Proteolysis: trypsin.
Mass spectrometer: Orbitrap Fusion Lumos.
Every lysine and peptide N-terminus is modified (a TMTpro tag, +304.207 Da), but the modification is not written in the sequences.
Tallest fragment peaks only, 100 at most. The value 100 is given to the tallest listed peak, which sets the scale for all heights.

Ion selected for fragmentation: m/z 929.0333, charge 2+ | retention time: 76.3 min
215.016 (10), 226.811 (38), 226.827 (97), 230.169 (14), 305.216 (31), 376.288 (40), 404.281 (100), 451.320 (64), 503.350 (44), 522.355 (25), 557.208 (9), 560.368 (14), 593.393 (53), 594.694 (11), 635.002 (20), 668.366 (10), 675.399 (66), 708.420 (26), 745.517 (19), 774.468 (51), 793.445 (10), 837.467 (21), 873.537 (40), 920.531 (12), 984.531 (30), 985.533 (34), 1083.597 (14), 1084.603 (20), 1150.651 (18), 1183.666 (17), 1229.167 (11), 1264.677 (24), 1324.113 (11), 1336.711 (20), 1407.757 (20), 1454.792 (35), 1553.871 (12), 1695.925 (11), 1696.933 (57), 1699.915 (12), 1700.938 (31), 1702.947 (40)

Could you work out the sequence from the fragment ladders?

Precursor m/z 929.0333, charge 2+, neutral mass 1856.052 Da.

y fragments, read from the C-terminus, starting with one water and one proton (19.018):
y1 451.320: +432.302 = K(+304.21)
y2 522.355: +71.035 = A
y3 593.393: +71.038 = A
y4 708.420: +115.027 = D
y5 837.467: +129.047 = E
y6 984.531: +147.064 = F
y7 1083.597: +99.066 = V
Delta mass, final y ion to intact peptide (MH+): 773.46 = a gap (residues unknown)

Stepping through the b ions from the N-terminus, beginning from a proton (1.007):
b1 404.281: +403.274 = V with the terminal +304.21
b2 503.350: +99.069 = V
b3 560.368: +57.018 = G
b4 675.399: +115.031 = D
b5 774.468: +99.069 = V
b6 873.537: +99.069 = V
b ion 1264.677: +391.140 = a gap (residues unknown)
Taking water and the last b ion from MH+ leaves 574.37 = a gap (residues unknown)

Match: VVGDVVFEDAAK, calculated mass 1856.054 Da.

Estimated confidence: very strong
Peak assignments: 305.22 [cleaved tag], 376.29 [a1], 404.28 [b1], 451.32 [y1], 503.35 [b2], 522.36 [y2], 560.37 [b3], 593.39 [y3], 675.40 [b4], 708.42 [y4], 774.47 [b5], 837.47 [y5], 873.54 [b6], 920.53 [parent-17^2], 984.53 [y6], 985.53 [y6 M+1], 1083.60 [y7], 1264.68 [b9], 1336.71 [y10-18]